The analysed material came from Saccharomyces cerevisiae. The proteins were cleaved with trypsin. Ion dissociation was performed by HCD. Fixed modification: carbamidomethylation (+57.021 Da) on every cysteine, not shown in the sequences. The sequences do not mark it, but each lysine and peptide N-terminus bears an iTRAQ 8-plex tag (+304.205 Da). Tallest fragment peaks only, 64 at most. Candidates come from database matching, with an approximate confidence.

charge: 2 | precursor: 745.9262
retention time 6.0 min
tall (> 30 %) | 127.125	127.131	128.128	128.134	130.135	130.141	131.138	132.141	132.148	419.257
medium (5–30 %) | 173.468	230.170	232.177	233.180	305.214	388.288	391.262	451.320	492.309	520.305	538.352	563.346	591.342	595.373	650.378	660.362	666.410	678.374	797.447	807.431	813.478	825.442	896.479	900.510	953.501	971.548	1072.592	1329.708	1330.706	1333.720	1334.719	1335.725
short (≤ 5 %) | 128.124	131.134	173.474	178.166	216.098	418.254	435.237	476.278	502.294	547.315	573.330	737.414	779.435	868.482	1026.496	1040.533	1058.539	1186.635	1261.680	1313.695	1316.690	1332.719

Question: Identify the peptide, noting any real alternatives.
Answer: NTASFAGSK - 0.99

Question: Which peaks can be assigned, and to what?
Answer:
internal AGS: 216.098
cleaved tag: 305.214
a1: 391.262
b1: 419.257
y1: 451.320
a2: 492.309
b2-H2O: 502.294
b2: 520.305
y2: 538.352
a3: 563.346
b3-H2O: 573.330
b3: 591.342
y3: 595.373
a4: 650.378
b4-H2O: 660.362
y4: 666.410
b4: 678.374
prec-NH3++: 737.414
a5: 797.447
b5-H2O: 807.431
y5: 813.478
b5: 825.442
a6: 868.482
b6: 896.479
y6: 900.510
b7: 953.501
y7: 971.548
b8: 1040.533
y8: 1072.592

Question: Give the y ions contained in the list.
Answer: y1, y2, y3, y4, y5, y6, y7 and y8.